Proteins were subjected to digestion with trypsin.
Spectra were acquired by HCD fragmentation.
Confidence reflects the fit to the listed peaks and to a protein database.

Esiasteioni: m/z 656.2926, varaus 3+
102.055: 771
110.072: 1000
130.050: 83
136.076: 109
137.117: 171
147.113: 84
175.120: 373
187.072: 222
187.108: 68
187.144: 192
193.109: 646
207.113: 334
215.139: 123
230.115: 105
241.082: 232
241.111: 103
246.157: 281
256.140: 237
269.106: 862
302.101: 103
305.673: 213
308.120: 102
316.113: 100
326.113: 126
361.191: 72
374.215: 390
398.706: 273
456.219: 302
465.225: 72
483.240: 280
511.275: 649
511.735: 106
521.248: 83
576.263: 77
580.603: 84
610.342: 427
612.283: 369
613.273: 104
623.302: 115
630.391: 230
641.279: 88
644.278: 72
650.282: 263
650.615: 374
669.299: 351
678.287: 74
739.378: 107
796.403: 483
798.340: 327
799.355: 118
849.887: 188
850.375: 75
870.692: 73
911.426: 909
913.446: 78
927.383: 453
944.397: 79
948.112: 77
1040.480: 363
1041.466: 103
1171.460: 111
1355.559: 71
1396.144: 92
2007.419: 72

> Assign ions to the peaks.
175.120 [y1], 246.157 [y2], 374.215 [y3], 511.275 [y4], 256.140 [y4++], 610.342 [y5], 305.673 [y5++], 739.378 [y6], 796.403 [y7], 398.706 [y7++], 911.426 [y8], 456.219 [y8++], 1040.480 [y9], 1355.559 [y12], 678.287 [y12++], 799.355 [y14++], 849.887 [y15++], 269.106 [b2], 483.240 [b4], 612.283 [b5], 669.299 [b6], 798.340 [b7], 927.383 [b8], 1171.460 [b10], 361.191 [y6-H2O++], 511.735 [y9-H2O++], 576.263 [y10-H2O++], 641.279 [y11-NH3++], 465.225 [b4-H2O], 241.111 [a2], 650.282 [parent-H2O+++], 650.615 [parent-NH3+++], 187.072 [int. EG], 187.144 [int. TL-CO], 215.139 [int. TL], 302.101 [int. EN[Deamidated]G], 316.113 [int. EGE], 102.055 [Imm-E], 110.072 [Imm-H]

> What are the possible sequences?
{"HMTLEGEEEN[Deamidated]GEVHQAR": "99%"}

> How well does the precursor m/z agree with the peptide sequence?
Theoretical m/z = 656.2902, thus error = +3.7 ppm.

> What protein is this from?
Eukaryotic translation initiation factor 2D (EIF2D, P41214), residues 217 to 233.

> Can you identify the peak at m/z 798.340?
Ion: b7. m/z: 798.340. Corresponds to the first 7 residues (HMTLEGE), charge 1+.